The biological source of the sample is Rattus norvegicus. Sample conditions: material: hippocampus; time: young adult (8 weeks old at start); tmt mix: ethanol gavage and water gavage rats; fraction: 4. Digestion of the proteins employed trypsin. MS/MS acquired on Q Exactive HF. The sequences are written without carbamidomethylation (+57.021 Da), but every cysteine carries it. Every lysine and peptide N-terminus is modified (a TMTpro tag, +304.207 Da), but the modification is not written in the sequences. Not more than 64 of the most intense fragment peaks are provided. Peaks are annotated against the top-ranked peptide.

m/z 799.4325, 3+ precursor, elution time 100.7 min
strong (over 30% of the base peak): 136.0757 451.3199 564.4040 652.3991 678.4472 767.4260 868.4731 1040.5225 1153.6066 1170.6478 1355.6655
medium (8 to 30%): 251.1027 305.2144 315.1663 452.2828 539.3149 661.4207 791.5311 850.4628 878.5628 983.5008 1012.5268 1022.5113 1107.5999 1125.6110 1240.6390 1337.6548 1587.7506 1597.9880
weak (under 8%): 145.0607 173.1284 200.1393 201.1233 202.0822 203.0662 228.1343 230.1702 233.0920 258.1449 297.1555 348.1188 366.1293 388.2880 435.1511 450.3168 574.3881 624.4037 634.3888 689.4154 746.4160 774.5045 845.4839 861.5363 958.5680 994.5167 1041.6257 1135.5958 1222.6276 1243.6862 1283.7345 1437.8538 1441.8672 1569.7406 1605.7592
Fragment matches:
451.3199  y(1)
564.4040  y(2)
678.4472  y(3)
791.5311  y(4)
878.5628  y(5)
1041.6257  y(6)
1243.6862  y(8)
452.2828  b(1)
539.3149  b(2)
652.3991  b(3)
767.4260  b(4)
868.4731  b(5)
983.5008  b(6)
1040.5225  b(7)
1153.6066  b(8)
1240.6390  b(9)
1355.6655  b(10)
1605.7592  b(12)
661.4207  y(3)-NH3
774.5045  y(4)-NH3
861.5363  y(5)-NH3
634.3888  b(3)-H2O
850.4628  b(5)-H2O
1022.5113  b(7)-H2O
1135.5958  b(8)-H2O
1222.6276  b(9)-H2O
1337.6548  b(10)-H2O
1587.7506  b(12)-H2O
624.4037  a(3)
1012.5268  a(7)
1125.6110  a(8)
173.1284  internal SI-CO
200.1393  internal LN-CO
201.1233  internal SI
203.0662  internal SD
228.1343  internal LN
233.0920  internal YS-H2O
251.1027  internal YS
258.1449  internal GIS
297.1555  internal SLN-H2O
315.1663  internal SLN
348.1188  internal SDY-H2O
366.1293  internal SDY
136.0757  imm(Y)
305.2144  whole tag
Peptide call: FSIDTN[Deamidated]GISDYSLNIK (0.99)
PTMs: deamidation on N6
Elemental formula: C95[13C]14H172N20[15N]4O35
Monoisotopic mass: 2395.2768 Da
Mass error: -0.5 ppm
Matched intensity: 83%